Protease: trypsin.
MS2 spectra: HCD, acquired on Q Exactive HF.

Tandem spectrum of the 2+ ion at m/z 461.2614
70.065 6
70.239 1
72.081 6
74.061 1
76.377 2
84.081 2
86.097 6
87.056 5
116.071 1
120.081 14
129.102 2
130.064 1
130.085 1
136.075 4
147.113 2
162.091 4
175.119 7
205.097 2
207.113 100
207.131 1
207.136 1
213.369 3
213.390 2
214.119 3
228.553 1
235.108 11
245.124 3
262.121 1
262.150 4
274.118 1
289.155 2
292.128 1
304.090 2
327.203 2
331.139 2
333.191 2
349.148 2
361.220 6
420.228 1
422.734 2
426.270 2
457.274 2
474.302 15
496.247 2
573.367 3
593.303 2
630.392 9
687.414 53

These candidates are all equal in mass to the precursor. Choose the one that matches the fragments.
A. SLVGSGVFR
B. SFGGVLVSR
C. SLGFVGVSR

The answer is B, SFGGVLVSR. Matched b and y ion counts: 1 for A, 10 for B and 3 for C.

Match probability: 99%
Interpreted peaks:
  72.081 imm(V)
  86.097 imm(L/I)
  120.081 imm(F)
  175.119 y1
  205.097 FG internal
  207.113 a2
  214.119 GGV internal
  235.108 b2
  245.124 y2-NH3
  262.150 y2
  274.118 b3-H2O
  292.128 b3
  327.203 GGVL internal
  331.139 b4-H2O
  349.148 b4
  361.220 y3
  457.274 y4-NH3
  474.302 y4
  573.367 y5
  630.392 y6
  687.414 y7